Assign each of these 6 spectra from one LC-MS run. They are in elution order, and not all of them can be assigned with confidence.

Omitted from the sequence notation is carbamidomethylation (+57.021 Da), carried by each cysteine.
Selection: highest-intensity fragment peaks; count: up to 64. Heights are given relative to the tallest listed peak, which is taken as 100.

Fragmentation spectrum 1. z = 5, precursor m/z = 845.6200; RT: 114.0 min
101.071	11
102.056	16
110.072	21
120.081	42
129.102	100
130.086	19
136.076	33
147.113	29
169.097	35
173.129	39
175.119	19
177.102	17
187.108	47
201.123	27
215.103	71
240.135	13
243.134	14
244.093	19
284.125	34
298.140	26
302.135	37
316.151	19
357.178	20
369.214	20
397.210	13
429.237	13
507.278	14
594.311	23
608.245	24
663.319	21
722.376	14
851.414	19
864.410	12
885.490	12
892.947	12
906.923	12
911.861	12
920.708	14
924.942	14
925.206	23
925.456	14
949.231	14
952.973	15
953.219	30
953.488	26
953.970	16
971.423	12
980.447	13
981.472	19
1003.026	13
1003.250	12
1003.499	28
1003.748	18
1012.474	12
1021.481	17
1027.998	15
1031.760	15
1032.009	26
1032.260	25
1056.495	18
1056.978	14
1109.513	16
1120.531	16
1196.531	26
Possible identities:
1) VDSLLEN(deam)LEKIEKEQSKQAVEMKNDKSEEEQSSSSVK [tentative]
2) VDSLLENLEKIEKEQ(deam)SKQAVEMKNDKSEEEQSSSSVK [doubtful]
3) VDSLLENLEKIEKEQSKQ(deam)AVEMKNDKSEEEQSSSSVK [doubtful]
4) VDSLLENLEKIEKEQSKQAVEMKNDKSEEEQSSSSVK via the M+1 peak [doubtful]
Marked peaks for the first candidate: 101.071 (Imm-Q), 102.056 (Imm-E), 129.102 (y_1-H2O), 130.086 (y_1-NH3), 147.113 (y_1), 187.108 (a_2), 215.103 (b_2), 284.125 (b_3-H2O), 298.140 (int DSL-H2O), 302.135 (b_3), 316.151 (int DSL), 397.210 (b_4-H2O), 429.237 (int DSLL), 507.278 (y_5), 594.311 (y_6), 722.376 (y_7), 851.414 (y_8), 906.923 (y_16²⁺), 980.447 (y_9), 1012.474 (y_18-NH3²⁺), 1056.495 (y_19²⁺), 1109.513 (y_10), 1120.531 (y_20²⁺), 1196.531 (y_11)

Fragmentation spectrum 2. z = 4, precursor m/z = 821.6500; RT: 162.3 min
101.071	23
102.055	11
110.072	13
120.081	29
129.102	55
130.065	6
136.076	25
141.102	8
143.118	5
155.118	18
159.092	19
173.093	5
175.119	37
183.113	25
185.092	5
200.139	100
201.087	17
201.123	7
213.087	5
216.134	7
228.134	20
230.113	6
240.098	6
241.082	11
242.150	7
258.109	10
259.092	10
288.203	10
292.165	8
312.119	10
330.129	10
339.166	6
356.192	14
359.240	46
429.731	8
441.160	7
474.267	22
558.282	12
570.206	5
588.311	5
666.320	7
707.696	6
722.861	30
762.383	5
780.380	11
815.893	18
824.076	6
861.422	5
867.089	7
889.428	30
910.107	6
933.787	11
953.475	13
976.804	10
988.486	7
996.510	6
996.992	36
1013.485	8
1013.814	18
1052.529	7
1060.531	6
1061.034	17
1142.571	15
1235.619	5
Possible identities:
1) NLQEAEEWYKSKFADLSEAAN(deam)RNNDALR [leaning]
2) NLQEAEEWYKSKFADLSEAANRN(deam)NDALR [doubtful]
Marked peaks for the first candidate: 101.071 (Imm-Q), 102.055 (Imm-E), 120.081 (Imm-F), 136.076 (Imm-Y), 159.092 (Imm-W), 173.093 (int EA-CO), 175.119 (y_1), 183.113 (int LS-H2O), 200.139 (a_2), 201.087 (int EA), 201.123 (int LS), 216.134 (int KS), 228.134 (b_2), 230.113 (int QE-CO), 240.098 (int QE-H2O), 241.082 (int EE-H2O), 242.150 (int LQ), 258.109 (int QE), 259.092 (int EE), 288.203 (y_2), 292.165 (int YK), 312.119 (int EAE-H2O), 330.129 (int EAE), 339.166 (b_3-NH3), 356.192 (b_3), 359.240 (y_3), 429.731 (y_7²⁺), 474.267 (y_4), 558.282 (y_10²⁺), 588.311 (y_5), 666.320 (y_12²⁺), 707.696 (y_19³⁺), 722.861 (y_13²⁺), 780.380 (y_14²⁺), 815.893 (y_15²⁺), 824.076 (y_21³⁺), 867.089 (y_22³⁺), 889.428 (y_16²⁺), 910.107 (y_23³⁺), 933.787 (y_24³⁺), 953.475 (y_17²⁺), 976.804 (y_25³⁺), 988.486 (y_18-NH3²⁺), 996.992 (y_18²⁺), 1052.529 (y_19-NH3²⁺), 1061.034 (y_19²⁺), 1142.571 (y_20²⁺), 1235.619 (y_21²⁺)

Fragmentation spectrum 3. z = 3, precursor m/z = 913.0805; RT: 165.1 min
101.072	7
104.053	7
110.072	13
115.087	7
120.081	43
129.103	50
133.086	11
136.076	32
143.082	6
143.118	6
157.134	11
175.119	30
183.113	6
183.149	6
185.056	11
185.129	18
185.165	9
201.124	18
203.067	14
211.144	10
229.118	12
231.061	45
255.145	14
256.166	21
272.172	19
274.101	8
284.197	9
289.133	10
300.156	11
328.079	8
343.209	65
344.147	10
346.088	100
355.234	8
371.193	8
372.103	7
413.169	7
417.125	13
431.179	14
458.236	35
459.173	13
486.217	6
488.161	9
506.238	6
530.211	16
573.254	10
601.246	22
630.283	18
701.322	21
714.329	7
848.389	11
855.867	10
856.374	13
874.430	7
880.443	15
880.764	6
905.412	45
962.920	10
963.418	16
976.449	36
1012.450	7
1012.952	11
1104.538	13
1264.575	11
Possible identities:
1) DDDIAALVVDNGSGMCKAGFAGDDAPR [confident]
Elemental formula: C112H177N33O43S2
Marked peaks: 104.053 (Imm-M), 115.087 (int AA-CO), 120.081 (Imm-F), 143.082 (int AA), 157.134 (int IA-CO), 175.119 (y_1), 185.129 (int IA), 201.124 (int DI-CO), 203.067 (a_2), 229.118 (int DI), 231.061 (b_2), 255.145 (y_2-NH3), 256.166 (int IAA), 272.172 (y_2), 284.197 (int ALV), 289.133 (int CK), 300.156 (int DIA), 328.079 (b_3-H2O), 343.209 (y_3), 344.147 (int DDI), 346.088 (b_3), 355.234 (int AALV), 371.193 (int DIAA), 431.179 (a_4), 458.236 (y_4), 459.173 (b_4), 530.211 (b_5), 573.254 (a_6), 601.246 (b_6), 630.283 (y_6), 701.322 (y_7), 714.329 (b_7), 848.389 (y_8), 855.867 (y_17²⁺), 856.374 (y_17²⁺+i), 905.412 (y_9), 962.920 (y_19²⁺), 963.418 (y_19²⁺+i), 976.449 (y_10), 1012.450 (y_20²⁺), 1012.952 (y_20²⁺+i), 1104.538 (y_11), 1264.575 (y_12)

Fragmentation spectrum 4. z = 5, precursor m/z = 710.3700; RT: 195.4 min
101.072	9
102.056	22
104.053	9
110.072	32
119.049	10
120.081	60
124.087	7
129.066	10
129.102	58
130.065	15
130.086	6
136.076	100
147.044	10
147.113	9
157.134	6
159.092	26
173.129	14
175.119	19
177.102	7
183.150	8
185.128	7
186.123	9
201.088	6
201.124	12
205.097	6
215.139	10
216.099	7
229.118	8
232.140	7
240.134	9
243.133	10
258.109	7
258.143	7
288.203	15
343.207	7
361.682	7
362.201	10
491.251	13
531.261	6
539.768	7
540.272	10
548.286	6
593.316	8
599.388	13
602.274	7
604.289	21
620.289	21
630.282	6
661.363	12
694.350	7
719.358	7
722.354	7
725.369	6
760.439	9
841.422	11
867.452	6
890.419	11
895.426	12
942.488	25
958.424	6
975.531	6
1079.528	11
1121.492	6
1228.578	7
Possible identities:
1) AERVHELNEEIGKLLAKVEQ(deam)LGAEGNVEESQK [leaning]
2) AERVHELNEEIGKLLAKVEQLGAEGNVEESQK via the M+1 peak [doubtful]
Marked peaks for the first candidate: 101.072 (Imm-Q), 102.056 (Imm-E), 110.072 (Imm-H), 129.102 (y_1-H2O), 130.086 (y_1-NH3), 147.113 (y_1), 201.088 (b_2), 258.109 (int GAE), 258.143 (y_2-NH3), 361.682 (b_6²⁺), 362.201 (y_3), 491.251 (y_4), 539.768 (b_9²⁺), 593.316 (b_5), 602.274 (y_5-H2O), 604.289 (b_10²⁺), 620.289 (y_5), 719.358 (y_6), 722.354 (b_6), 890.419 (y_8)

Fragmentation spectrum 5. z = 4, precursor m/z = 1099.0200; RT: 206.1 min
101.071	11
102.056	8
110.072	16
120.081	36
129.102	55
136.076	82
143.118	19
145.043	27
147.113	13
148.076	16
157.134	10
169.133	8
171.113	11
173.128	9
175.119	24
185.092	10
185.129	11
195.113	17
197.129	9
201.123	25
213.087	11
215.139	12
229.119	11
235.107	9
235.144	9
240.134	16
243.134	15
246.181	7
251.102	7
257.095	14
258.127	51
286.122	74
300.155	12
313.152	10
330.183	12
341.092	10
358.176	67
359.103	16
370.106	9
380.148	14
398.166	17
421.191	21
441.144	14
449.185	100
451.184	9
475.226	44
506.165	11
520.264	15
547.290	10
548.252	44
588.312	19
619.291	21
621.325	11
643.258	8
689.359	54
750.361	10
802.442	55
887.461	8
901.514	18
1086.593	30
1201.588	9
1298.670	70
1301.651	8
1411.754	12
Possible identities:
1) (carb)-LCYVALDFEQEMATVASSSSLEKSYELPDGQVITIGNER [tentative]
Marked peaks: 101.071 (Imm-Q), 102.056 (Imm-E), 120.081 (Imm-F), 129.102 (a_1), 136.076 (Imm-Y), 175.119 (y_1), 300.155 (int ALD), 380.148 (int SYE), 398.166 (int PDGQ), 475.226 (y_4), 588.312 (y_5), 689.359 (y_6), 802.442 (y_7), 901.514 (y_8), 1086.593 (y_10), 1298.670 (y_12), 1411.754 (y_13)

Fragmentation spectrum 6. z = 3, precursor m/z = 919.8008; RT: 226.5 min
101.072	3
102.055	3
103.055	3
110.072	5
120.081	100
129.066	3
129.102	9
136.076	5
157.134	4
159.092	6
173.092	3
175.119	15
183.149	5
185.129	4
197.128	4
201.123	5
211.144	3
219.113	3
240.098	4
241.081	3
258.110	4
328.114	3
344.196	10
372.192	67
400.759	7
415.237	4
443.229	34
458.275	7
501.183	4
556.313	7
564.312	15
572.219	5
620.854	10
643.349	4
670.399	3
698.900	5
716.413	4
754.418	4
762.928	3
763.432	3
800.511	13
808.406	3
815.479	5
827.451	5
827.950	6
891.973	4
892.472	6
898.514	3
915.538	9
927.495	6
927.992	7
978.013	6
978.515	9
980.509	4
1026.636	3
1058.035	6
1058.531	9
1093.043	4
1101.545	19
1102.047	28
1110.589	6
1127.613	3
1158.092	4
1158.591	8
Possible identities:
1) (pyro)-QLFALSCTAEEQGVLPDDLSGVIRR [confident]
Elemental formula: C119H193N33O40S
Marked peaks: 101.072 (Imm-Q), 102.055 (Imm-E), 120.081 (Imm-F), 157.134 (int AL-CO), 173.092 (int TA), 175.119 (y_1), 183.149 (int LP-CO), 185.129 (int AL), 197.128 (a_2), 201.123 (int LS), 211.144 (int LP), 219.113 (int FA), 240.098 (int EQ-H2O), 258.110 (int EQ), 328.114 (int PDD), 344.196 (a_3), 372.192 (b_3), 400.759 (y_7²⁺), 415.237 (a_4), 443.229 (b_4), 458.275 (y_8²⁺), 556.313 (b_5), 564.312 (y_10²⁺), 620.854 (y_11²⁺), 643.349 (b_6), 698.900 (y_13²⁺), 754.418 (y_14-NH3²⁺), 762.928 (y_14²⁺), 763.432 (y_14²⁺+i), 800.511 (y_7), 827.451 (y_15²⁺), 827.950 (y_15²⁺+i), 891.973 (y_16²⁺), 892.472 (y_16²⁺+i), 898.514 (y_8-NH3), 915.538 (y_8), 927.495 (y_17²⁺), 927.992 (y_17²⁺+i), 978.013 (y_18²⁺), 978.515 (y_18²⁺+i), 1058.035 (y_19²⁺), 1058.531 (y_19²⁺+i), 1101.545 (y_20²⁺), 1102.047 (y_20²⁺+i), 1110.589 (y_10-NH3), 1127.613 (y_10), 1158.092 (y_21²⁺), 1158.591 (y_21²⁺+i)

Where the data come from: Organism: Homo sapiens. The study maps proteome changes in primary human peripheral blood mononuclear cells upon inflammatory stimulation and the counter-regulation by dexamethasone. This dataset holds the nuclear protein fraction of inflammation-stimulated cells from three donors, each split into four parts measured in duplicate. The sample: material: peripheral blood mononuclear cells; treatment: inflammatory stimulation; extract: nuclear proteins; method: Q Exactive LC-MS/MS. The proteins had been digested by trypsin. Peptide fragmentation: HCD.